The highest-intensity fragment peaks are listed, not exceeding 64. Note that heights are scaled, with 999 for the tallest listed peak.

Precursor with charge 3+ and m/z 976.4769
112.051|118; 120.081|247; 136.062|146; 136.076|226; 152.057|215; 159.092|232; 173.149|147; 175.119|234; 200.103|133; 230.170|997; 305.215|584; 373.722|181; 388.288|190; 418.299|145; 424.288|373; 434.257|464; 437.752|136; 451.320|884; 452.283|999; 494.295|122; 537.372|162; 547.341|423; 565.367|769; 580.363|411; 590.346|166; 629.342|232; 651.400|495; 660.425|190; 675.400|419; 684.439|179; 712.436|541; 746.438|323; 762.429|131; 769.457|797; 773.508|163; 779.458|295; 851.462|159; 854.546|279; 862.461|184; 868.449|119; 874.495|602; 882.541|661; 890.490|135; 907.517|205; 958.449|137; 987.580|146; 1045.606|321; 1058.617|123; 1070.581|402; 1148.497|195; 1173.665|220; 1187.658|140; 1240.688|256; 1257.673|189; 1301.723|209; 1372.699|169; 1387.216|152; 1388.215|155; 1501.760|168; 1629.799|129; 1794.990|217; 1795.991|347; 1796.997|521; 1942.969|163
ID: [TMTpro]-ELLLTLDDSFNDVGSDNSNQSSPR 0.90
Elemental formula: C116[13C]7H196N32[15N]2O48 | Theoretical neutral mass: 2926.4117 Da | Matched intensity: 13% | Cleavages seen: 6 of 23 | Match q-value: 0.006 | Source protein: E3 ubiquitin-protein ligase TRIM36 (TRIM36, Q9NQ86) | Location: 59-82 | Taxon: Homo sapiens | Neutral mass: 2926.409 Da
Matched peaks:
mz,ion
120.08,imm(F)
175.12,y1
305.22,tag ion
434.26,b1
547.34,b2
660.43,b3
773.51,b4
1148.50,y11
Looks chimeric with: [TMTpro]-ELQAQIAELQEDFESEK[TMTpro]ASR (3+, m/z 977.18): b3 675.40, b4 746.44, b5 874.50, b6 987.58, b7 1058.62, b8 1187.66, y8 1257.67, y9 1372.70, y11 1629.80, y14 1942.97

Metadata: Sample from Homo sapiens. Enzyme used for proteolysis: trypsin. Acquired on Orbitrap Exploris 480 with HCD.